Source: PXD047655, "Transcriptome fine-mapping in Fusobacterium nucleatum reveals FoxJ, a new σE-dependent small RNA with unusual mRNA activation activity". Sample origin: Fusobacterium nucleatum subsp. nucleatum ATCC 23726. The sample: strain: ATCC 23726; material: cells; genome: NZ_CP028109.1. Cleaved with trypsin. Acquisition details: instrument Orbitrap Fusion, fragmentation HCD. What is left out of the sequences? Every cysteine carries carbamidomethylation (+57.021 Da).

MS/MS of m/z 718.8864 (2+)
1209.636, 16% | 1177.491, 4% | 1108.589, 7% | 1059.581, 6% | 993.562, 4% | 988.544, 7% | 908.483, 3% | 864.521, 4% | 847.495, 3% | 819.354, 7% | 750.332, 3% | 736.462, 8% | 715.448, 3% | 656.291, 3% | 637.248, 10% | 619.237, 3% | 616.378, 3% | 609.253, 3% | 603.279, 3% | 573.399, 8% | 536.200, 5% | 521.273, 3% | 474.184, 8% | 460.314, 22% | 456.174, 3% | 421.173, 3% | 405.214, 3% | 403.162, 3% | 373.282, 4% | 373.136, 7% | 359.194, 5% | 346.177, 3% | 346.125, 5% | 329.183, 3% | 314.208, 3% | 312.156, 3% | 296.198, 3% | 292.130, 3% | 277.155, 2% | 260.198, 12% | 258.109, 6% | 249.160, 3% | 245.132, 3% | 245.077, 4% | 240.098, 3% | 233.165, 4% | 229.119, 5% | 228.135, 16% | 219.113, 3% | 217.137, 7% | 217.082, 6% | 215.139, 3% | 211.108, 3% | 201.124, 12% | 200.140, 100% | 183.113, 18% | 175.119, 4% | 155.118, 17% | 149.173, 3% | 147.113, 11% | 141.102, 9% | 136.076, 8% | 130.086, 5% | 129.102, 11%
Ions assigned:
- 200.14: a2
- 460.31: y4
- 183.11: int. IS-H2O
- 1209.64: y10
- 228.14: b2
- 260.20: y2
- 201.12: int. IS
- 147.11: y1
- 129.10: y1-H2O
- 136.08: immonium Y
- 573.40: y5
- 474.18: int. TDEQ
- 736.46: y6
- 373.14: int. DEQ
- 1108.59: y9
- 217.08: int. TD
- 258.11: int. EQ
- 536.20: int. DEQY
- 130.09: y1-NH3
- 346.13: int. TDE
- 993.56: y8
- 373.28: y3
- 245.08: int. DE
- 864.52: y7
- 312.16: b3-NH3
- 329.18: b3
- 403.16: int. EQY-H2O
- 240.10: int. EQ-H2O
- 249.16: int. YI-CO
- 211.11: b2-NH3
- 215.14: int. IT
- 405.21: int. QYI
- 296.20: int. ISI-H2O
- 314.21: int. ISI
- 292.13: int. QY
- 847.50: y7-NH3
- 421.17: int. EQY
- 277.16: int. YI
Best hit: NITDEQYISILK
Conf.: almost certain
Modified residues: none
Chemical formula: C64H105N15O22
Monoisotopic mass: 1435.7559 Da
Mass error: +1.7 ppm
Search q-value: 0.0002
Protein match: Heptosyltransferase (HMPREF0397_2063, D5RFS8)
Position in protein: 191-202
Taxon: Fusobacterium nucleatum
Measured neutral mass: 1435.758 Da
Order taken from the database: N1-I2